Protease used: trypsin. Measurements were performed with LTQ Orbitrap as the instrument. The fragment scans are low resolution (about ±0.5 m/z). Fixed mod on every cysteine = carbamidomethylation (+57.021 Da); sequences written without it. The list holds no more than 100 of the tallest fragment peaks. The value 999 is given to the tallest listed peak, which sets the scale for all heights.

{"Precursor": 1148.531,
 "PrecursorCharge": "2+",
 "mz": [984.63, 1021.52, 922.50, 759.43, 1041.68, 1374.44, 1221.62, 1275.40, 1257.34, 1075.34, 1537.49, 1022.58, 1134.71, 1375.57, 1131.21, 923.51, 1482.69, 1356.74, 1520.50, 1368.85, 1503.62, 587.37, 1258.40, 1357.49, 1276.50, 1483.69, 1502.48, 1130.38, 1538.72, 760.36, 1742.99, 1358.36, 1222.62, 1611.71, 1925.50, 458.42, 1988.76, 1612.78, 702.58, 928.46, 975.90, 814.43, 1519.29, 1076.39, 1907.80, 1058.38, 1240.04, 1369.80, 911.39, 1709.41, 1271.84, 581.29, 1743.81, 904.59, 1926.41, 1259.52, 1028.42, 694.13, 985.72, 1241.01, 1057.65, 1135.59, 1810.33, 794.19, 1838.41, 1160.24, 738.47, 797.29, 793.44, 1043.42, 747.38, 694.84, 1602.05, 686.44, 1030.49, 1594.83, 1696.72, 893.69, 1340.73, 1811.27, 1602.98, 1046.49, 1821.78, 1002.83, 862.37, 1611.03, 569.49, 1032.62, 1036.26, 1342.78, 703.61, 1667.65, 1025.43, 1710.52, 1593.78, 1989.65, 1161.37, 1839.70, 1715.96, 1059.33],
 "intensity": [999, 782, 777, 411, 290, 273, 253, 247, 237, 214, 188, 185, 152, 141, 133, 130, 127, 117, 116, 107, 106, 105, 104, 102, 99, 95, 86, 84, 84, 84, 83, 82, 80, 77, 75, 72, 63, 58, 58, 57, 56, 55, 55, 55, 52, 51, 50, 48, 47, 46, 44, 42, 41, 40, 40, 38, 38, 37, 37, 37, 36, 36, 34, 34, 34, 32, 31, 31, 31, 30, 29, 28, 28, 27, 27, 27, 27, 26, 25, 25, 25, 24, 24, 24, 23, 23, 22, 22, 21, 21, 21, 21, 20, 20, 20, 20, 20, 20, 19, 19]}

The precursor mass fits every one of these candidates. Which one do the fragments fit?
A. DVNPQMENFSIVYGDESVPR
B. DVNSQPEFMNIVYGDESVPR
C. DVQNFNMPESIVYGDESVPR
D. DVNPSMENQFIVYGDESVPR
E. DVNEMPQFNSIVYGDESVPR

A fits best. Per candidate, the matched b and y ions number 24 for A, 16 for B, 18 for C, 16 for D and 22 for E.

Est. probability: 99%
Peaks accounted for: 458.42 y(4)+ | 587.37 y(5)+ | 759.43 y(7)+ | 760.36 y(7)+ isotope | 797.29 b(7)-NH3+ | 814.43 b(7)+ | 911.39 b(8)-NH3+ | 922.50 y(8)+ | 923.51 y(8)+ isotope | 928.46 b(8)+ | 984.63 y(17)++ | 1021.52 y(9)+ | 1022.58 y(9)+ isotope | 1041.68 y(18)++ | 1057.65 b(9)-H2O+ | 1058.38 b(9)-NH3+ | 1059.33 b(9)-NH3+ isotope | 1075.34 b(9)+ | 1076.39 b(9)+ isotope | 1134.71 y(10)+ | 1135.59 y(10)+ isotope | 1221.62 y(11)+ | 1222.62 y(11)+ isotope | 1275.40 b(11)+ | 1276.50 b(11)+ isotope | 1356.74 b(12)-H2O+ | 1357.49 b(12)-NH3+ | 1358.36 b(12)-NH3+ isotope | 1368.85 y(12)+ | 1369.80 y(12)+ isotope | 1374.44 b(12)+ | 1375.57 b(12)+ isotope | 1482.69 y(13)+ | 1483.69 y(13)+ isotope | 1537.49 b(13)+ | 1593.78 y(14)-H2O+ | 1611.71 y(14)+ | 1612.78 y(14)+ isotope | 1742.99 y(15)+ | 1743.81 y(15)+ isotope | 1821.78 b(16)-NH3+ | 1907.80 b(17)-H2O+